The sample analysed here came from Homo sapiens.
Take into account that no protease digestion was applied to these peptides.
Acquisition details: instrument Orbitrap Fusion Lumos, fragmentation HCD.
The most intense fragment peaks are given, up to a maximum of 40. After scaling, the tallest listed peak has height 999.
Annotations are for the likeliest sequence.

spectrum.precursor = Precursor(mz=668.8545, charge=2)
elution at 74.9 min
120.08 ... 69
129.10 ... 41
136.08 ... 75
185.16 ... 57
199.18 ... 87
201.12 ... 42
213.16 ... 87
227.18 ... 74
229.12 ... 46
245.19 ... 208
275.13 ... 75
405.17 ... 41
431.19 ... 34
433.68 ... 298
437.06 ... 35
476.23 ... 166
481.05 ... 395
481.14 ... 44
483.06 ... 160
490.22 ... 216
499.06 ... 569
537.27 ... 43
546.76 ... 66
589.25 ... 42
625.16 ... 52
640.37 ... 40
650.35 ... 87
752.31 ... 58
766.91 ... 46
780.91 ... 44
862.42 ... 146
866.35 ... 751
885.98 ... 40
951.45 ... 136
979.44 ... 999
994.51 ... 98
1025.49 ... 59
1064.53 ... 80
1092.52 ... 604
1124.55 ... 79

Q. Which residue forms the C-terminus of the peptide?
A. Leucine or isoleucine [L/I].

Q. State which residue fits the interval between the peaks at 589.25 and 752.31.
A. That is a gap of 163.06, so it matches tyrosine (Y) (residue mass 163.06).

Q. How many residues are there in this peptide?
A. 12 residues in total.

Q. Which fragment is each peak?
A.
- y2+ +LL, 245.19
- b2+ +HH, 275.13
- b5+ +AQD, 589.25
- b6+ +Y, 752.31
- b7++ +G, 405.17
- b8+ +G, 866.35
- b8++, 433.68
- b9+ +L, 979.44
- b9++, 490.22
- b10+ +L, 1092.52
- b10++, 546.76
- y2-H2O+, 227.18
- a9+, 951.45
- a10+, 1064.53
- imm Y, 136.08

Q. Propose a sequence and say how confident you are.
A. HHAQDYGGLLLL (near certain)

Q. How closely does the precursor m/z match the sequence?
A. The calculated value is m/z 668.8540, and the resulting error is +0.7 ppm.

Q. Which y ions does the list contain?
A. y2.

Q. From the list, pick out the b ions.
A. b2, b5, b6, b7, b8, b9 and b10.

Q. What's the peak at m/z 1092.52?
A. m/z 1092.52, ion b10+, the first 10 residues (HHAQDYGGLL), charge 1+.